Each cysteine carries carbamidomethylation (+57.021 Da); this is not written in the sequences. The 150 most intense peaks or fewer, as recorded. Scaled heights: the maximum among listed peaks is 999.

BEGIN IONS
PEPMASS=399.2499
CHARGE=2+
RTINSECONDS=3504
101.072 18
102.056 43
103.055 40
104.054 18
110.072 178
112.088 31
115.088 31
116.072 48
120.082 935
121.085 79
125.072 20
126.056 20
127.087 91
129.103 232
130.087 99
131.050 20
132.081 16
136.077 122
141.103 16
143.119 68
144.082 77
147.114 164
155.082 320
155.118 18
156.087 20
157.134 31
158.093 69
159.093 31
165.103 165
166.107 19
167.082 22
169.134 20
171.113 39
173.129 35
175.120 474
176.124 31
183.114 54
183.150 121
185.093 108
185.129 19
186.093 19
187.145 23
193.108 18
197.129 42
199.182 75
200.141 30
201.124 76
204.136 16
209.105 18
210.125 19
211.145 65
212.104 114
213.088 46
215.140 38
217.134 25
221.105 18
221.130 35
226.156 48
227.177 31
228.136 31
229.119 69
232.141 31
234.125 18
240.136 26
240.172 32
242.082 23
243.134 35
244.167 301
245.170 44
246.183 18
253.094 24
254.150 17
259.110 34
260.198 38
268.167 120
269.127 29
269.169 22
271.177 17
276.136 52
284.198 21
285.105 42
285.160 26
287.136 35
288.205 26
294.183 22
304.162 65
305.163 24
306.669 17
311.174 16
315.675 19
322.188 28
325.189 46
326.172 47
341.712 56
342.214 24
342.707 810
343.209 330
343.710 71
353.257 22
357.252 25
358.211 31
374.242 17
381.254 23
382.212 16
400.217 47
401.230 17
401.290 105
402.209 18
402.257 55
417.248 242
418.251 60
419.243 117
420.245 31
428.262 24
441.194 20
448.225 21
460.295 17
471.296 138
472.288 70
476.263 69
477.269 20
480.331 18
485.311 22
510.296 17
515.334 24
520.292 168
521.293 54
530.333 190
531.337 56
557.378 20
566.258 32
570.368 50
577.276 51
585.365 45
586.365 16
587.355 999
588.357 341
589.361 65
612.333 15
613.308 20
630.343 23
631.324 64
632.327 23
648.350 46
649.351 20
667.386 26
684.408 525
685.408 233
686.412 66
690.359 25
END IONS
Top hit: IPGILER
Match probability: 99%
Modified residues: none | Chemical formula: C36H64N10O10 | Error: +5.7 ppm | Share of listed intensity explained: 44% | Source protein: Nuclear pore protein (CAALFM_C201220WA, A0A1D8PGB0) | Residues: 700-706 | Observed mass: 796.485 Da | Order not fixed by the main ion series: none
Peak assignments: [(175.120, "y1"), (304.162, "y2"), (417.248, "y3"), (530.333, "y4"), (587.355, "y5"), (294.183, "y5^2"), (684.408, "y6"), (342.707, "y6^2"), (211.145, "b2"), (268.167, "b3"), (381.254, "b4"), (158.093, "y1-17"), (287.136, "y2-17"), (667.386, "y6-17"), (183.150, "a2"), (240.172, "a3"), (353.257, "a4"), (284.198, "internal-GIL"), (510.296, "internal-PGILE"), (102.056, "imm. E"), (112.088, "imm. R-17"), (176.124, "y1+i"), (269.169, "b3+i"), (305.163, "y2+i"), (343.209, "y6^2+i"), (343.710, "y6^2+2i"), (418.251, "y3+i"), (531.337, "y4+i"), (588.357, "y5+i"), (589.361, "y5+2i"), (685.408, "y6+i"), (686.412, "y6+2i")]

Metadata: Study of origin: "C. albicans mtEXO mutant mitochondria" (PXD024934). The sample analysed here came from Candida albicans. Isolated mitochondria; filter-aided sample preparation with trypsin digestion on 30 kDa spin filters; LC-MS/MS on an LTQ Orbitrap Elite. Sample details: material: isolated mitochondria; extract: FASP trypsin digest. Digestion of the proteins employed trypsin. Instrument: LTQ Orbitrap Elite (fragmentation by HCD).